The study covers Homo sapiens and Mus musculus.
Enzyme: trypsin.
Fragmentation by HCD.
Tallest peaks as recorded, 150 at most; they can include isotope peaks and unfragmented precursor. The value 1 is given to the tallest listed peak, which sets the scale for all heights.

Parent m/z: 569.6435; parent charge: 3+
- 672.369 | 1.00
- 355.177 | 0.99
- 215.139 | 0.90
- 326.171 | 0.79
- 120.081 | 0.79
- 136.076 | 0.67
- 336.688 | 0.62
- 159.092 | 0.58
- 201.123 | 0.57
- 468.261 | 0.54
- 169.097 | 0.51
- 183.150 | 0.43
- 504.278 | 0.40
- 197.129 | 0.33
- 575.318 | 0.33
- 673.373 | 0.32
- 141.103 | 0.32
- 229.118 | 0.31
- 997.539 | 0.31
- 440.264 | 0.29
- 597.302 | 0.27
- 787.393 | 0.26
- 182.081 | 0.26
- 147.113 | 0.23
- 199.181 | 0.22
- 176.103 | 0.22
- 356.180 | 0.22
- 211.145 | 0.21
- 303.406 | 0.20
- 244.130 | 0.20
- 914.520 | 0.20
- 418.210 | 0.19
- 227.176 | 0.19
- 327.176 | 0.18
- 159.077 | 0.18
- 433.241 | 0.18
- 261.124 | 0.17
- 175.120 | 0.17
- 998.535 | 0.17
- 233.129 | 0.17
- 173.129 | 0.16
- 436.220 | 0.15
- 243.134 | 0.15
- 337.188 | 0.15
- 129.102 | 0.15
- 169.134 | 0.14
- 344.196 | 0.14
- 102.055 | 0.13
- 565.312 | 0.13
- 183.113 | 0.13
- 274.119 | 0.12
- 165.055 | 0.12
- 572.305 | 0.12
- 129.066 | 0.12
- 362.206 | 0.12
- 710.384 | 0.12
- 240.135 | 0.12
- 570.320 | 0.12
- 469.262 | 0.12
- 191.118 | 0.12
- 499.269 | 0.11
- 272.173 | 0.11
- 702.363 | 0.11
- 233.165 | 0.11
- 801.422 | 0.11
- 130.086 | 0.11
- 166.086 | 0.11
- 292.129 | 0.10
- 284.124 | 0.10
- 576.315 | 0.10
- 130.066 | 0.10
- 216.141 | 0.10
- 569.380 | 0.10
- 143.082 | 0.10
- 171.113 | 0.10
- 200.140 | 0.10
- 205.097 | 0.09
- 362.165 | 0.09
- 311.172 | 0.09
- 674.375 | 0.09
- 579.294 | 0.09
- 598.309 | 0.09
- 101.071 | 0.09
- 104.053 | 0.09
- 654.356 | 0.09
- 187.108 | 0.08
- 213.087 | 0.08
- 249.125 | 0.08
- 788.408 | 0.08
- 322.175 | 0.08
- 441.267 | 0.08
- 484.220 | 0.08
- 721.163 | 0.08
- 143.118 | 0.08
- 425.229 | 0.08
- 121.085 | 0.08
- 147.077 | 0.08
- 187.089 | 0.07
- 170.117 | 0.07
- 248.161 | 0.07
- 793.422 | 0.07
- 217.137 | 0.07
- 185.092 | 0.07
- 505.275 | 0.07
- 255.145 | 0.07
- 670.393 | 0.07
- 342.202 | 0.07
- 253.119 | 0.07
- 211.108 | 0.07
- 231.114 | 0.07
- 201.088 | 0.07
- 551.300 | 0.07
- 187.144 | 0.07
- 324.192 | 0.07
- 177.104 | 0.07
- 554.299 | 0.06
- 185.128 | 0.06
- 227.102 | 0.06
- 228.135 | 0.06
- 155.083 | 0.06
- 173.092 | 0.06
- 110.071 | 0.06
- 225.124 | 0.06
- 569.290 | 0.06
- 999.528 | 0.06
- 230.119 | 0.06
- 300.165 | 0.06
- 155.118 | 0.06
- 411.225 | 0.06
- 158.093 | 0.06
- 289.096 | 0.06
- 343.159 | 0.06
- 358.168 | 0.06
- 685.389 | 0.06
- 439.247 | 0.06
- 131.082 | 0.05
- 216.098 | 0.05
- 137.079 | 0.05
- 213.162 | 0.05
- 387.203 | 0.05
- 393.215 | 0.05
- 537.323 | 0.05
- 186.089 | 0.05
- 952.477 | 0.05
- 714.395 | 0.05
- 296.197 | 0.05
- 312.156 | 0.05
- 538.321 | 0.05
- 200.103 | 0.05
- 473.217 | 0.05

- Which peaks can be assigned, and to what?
  147.113 y1 +K
248.161 y2 +T
362.206 y3 +N
433.241 y4 +A
504.278 y5 +A
575.318 y6 +A
672.369 y7 +P
336.688 y7++
787.393 y8 +D
997.539 y10 +PL
499.269 y10++
243.134 b2 +EI
411.225 b4 +PA
597.302 b5 +W
710.384 b6 +I
129.102 y1-H2O
130.086 y1-NH3
344.196 y3-H2O
173.092 y3-NH3++
244.130 y5-NH3++
654.356 y7-H2O
225.124 b2-H2O
322.175 b3-H2O
393.215 b4-H2O
579.294 b5-H2O
102.055 a1
215.139 a2
240.135 int(PAA)
284.124 int(DPA)
311.172 int(PAAA)
326.171 int(PLD)
355.177 int(PAW)
468.261 int(IPAW)
565.312 int(PAWIP)
159.092 imm W
216.141 a2 M+1
327.176 int(PLD) M+1
337.188 y7++ M+1
356.180 int(PAW) M+1
469.262 int(IPAW) M+1
598.309 b5 M+1
673.373 y7 M+1
674.375 y7 M+2
998.535 y10 M+1

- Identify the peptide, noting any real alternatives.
  EIPAWIPLDPAAANTK - very high, 99%

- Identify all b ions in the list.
  b2, b4, b5 and b6.

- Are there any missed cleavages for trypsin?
  None were missed.